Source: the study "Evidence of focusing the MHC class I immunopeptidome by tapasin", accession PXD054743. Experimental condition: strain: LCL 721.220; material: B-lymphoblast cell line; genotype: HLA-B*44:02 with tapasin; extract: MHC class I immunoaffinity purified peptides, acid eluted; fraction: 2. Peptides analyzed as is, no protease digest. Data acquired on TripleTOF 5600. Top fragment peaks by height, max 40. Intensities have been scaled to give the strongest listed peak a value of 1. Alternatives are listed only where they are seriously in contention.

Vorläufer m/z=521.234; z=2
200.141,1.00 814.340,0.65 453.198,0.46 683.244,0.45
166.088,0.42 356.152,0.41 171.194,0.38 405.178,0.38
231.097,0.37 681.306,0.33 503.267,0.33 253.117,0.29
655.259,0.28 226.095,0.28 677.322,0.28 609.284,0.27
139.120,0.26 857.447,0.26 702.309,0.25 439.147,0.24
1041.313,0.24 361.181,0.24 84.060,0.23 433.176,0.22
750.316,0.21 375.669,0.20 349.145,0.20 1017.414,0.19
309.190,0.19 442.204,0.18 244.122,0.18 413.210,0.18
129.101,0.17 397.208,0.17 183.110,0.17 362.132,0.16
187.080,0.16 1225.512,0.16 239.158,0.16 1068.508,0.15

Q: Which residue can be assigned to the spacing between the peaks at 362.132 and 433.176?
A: The interval measures 71.044 and matches alanine (A), residue mass 71.037.

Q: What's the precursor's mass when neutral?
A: Subtract 1.00728 from the m/z and multiply the result by 2: 1040.453 Da.

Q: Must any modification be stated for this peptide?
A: Nope.

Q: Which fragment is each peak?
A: y1+ +F (166.088), y2+ +S (253.117), y6+ (609.284), b2+ +TE (231.097), b3+ +M (362.132), b4+ +A (433.176), b7+ +PTA (702.309), a4+ (405.178)

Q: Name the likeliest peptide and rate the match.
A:
- TEMAPTASSF (confidence 0.90)

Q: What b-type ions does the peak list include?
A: b2, b3, b4 and b7.

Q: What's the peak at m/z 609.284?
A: At m/z 609.284: y6+, corresponding to the last 6 residues (PTASSF), charge 1+.